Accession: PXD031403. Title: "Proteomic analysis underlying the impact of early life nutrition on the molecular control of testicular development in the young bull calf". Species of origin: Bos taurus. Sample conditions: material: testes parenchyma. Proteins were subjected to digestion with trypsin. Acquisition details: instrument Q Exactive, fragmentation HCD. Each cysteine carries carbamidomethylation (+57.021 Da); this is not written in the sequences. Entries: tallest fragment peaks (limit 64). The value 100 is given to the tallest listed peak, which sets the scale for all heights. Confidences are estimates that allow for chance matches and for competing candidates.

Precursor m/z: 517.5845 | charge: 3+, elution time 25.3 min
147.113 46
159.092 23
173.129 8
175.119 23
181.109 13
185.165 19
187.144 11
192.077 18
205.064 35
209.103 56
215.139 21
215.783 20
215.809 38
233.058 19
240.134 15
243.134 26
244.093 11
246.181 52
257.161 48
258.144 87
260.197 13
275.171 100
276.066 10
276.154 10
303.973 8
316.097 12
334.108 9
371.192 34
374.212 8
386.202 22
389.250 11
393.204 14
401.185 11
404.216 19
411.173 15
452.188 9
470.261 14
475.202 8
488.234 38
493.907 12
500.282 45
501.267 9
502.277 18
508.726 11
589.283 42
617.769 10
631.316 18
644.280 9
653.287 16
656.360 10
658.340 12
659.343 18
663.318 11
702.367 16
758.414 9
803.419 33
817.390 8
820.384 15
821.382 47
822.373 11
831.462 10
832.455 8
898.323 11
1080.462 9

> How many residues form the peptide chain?
Length: 13 residues.

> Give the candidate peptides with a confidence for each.
AHQDMHTQLQDVK 99%

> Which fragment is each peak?
ion	m/z
y1	147.113
y3(2+)	181.109
b2	209.103
y2	246.181
b7(2+)	411.173
b4	452.188
b8(2+)	475.202
y12(3+)	493.907
b11-H2O(2+)	644.280
b11(2+)	653.287
y11-NH3(2+)	663.318
y7	831.462